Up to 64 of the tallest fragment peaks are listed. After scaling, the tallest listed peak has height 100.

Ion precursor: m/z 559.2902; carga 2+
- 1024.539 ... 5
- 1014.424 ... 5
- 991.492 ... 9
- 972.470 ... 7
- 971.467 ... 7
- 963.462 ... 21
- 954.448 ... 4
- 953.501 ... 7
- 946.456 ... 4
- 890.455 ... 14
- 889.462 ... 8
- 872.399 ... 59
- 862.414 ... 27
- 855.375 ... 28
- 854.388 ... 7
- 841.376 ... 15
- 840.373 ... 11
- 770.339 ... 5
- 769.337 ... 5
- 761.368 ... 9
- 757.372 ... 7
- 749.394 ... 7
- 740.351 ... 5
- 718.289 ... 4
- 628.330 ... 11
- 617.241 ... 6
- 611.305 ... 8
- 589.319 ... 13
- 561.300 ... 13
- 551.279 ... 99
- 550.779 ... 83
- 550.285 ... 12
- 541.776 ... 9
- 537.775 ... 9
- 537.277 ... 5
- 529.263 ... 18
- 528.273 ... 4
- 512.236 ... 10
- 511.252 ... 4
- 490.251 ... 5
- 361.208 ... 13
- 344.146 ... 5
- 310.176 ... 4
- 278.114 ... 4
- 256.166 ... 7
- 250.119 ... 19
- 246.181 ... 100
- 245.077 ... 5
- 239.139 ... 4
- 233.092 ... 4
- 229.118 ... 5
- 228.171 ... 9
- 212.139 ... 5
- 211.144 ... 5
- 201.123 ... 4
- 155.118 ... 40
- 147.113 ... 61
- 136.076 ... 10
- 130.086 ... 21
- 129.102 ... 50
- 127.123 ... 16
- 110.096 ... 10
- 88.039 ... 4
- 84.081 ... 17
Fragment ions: imm K-NH3 (84.081); imm D (88.039); a_1 (127.123); y_1-H2O (129.102); y_1-NH3 (130.086); y_1 (147.113); b_1 (155.118); int. VE-CO (201.123); a_2 (228.171); int. VE (229.118); b_2-NH3 (239.139); int. ED (245.077); y_2 (246.181); b_2 (256.166); int. DVE (344.146); y_3 (361.208); y_4 (490.251); b_5-H2O (511.252); b_5-NH3 (512.236); b_5 (529.263); prec-H2O^2 (550.285); prec-NH3^2 (550.779); prec-NH3^2+i (551.279); y_5 (589.319); b_6-NH3 (611.305); b_6 (628.330); b_7-NH3 (740.351); b_7 (757.372); y_7 (761.368); b_8-H2O (854.388); b_8-NH3 (855.375); y_8 (862.414); b_8 (872.399); b_9-NH3 (954.448); y_9 (963.462); b_9 (971.467); b_9+i (972.470)
Candidate peptides:
1. (+26)-KTTGDVEDVK: very likely
Precursor error: -0.4 ppm | Backbone bonds with an ion: 8 of 9 | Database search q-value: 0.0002 | Order taken from the database: G4-D5

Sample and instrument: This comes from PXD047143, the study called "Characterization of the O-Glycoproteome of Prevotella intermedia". The sample under study is from Prevotella intermedia ATCC 25611 = DSM 20706. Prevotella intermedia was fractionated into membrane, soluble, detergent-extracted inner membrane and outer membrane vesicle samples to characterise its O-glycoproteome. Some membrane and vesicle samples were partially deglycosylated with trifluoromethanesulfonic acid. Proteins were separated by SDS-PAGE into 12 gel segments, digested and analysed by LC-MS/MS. Sample details: strain: ATCC 25611. The protein sample was treated with trypsin for digestion. Tandem mass spectra were obtained on Orbitrap Fusion Lumos.